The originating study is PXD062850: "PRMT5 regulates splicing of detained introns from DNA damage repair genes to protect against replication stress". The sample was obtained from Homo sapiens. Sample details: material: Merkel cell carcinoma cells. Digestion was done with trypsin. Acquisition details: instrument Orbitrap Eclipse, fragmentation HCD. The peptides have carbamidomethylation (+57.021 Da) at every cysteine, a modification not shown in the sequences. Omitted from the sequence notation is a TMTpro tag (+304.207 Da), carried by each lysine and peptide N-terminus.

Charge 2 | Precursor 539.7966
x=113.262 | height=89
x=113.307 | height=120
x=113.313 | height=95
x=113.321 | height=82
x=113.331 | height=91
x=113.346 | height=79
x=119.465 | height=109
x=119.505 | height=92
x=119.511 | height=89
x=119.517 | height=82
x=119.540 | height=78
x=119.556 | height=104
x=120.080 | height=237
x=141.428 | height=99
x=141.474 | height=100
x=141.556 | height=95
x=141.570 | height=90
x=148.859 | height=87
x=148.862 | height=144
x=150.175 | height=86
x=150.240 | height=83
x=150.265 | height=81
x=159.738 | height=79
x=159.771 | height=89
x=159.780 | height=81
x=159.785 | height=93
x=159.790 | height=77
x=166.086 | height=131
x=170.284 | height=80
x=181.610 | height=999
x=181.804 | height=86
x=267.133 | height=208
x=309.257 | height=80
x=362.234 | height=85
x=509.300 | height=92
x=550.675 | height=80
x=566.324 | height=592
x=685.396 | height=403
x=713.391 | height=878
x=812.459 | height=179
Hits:
1) GFGFVTF (0.99)
Modified residues: only the fixed ones
Elemental formula: C48[13C]7H76N8[15N]2O12
Precursor error: -3.1 ppm
Cleavages seen: 6 of 6
Precursor neutral mass: 1077.579 Da
Peak annotations:
- b4, 713.391
- b3, 566.324
- a4, 685.396
- imm F, 120.080
- y2, 267.133
- b5, 812.459
- y1, 166.086
- b2, 509.300
- b1, 362.234